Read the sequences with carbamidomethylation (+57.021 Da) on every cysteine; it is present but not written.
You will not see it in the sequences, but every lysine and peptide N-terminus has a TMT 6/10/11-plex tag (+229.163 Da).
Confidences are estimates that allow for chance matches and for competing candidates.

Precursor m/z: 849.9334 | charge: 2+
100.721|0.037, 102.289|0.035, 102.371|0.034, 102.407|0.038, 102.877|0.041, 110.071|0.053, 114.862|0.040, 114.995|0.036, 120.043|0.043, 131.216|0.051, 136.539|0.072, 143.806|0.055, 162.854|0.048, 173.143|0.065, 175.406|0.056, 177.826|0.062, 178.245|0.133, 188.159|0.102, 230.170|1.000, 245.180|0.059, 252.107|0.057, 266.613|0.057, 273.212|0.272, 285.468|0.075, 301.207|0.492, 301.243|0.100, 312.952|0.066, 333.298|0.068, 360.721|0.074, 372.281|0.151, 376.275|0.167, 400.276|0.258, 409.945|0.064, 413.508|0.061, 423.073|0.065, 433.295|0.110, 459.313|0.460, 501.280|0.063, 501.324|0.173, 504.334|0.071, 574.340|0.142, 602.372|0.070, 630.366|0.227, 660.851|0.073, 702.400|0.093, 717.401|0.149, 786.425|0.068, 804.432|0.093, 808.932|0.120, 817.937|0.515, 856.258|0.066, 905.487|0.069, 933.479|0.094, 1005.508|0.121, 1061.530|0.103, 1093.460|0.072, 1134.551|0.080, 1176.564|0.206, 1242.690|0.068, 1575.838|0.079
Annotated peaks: y1 +K = 376.275, b1 +A = 301.207, b2 +V = 400.276, b3 +T = 501.324, b4 +E = 630.366, b5 +S = 717.401, b6 +S = 804.432, b7 +E = 933.479, b8 +Q = 1061.530, b9 +D = 1176.564, y2-CH4SO = 459.313, y3-CH4SO = 574.340, y4-CH4SO = 702.400, y7-CH4SO = 1005.508, y8-CH4SO = 1134.551, b6-H2O = 786.425, a1 = 273.212, a2 = 372.281, a4 = 602.372, prec-CH4SO++ = 817.937, intact tag = 230.170
Best match: AVTESSEQDM[Oxidation]K
ID confidence: 99%
PTMs: oxidation on M10
Molecular formula: C64[13C]8H121N15[15N]2O27S
Error: -1.5 ppm
Intensity explained: 66%
Cleavages seen: 10 of 10
Neutral mass: 1697.852 Da
Order taken from the database: none

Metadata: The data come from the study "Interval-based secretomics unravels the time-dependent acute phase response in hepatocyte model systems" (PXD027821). Source species: Homo sapiens. The study measures time-resolved protein secretion of the hepatocyte cell lines HepG2 and HepaRG after acute-phase stimulation with IL1b or IL6, using short serum-free collection windows over several days. It also tests ADAM and matrix metalloprotease inhibitors, such as TAPI-0, for their effect on cell surface shedding. Samples were multiplexed with TMT labels. Sample conditions: material: secretome (cell culture supernatant). Proteolytic enzyme: trypsin. MS instrument: Q Exactive.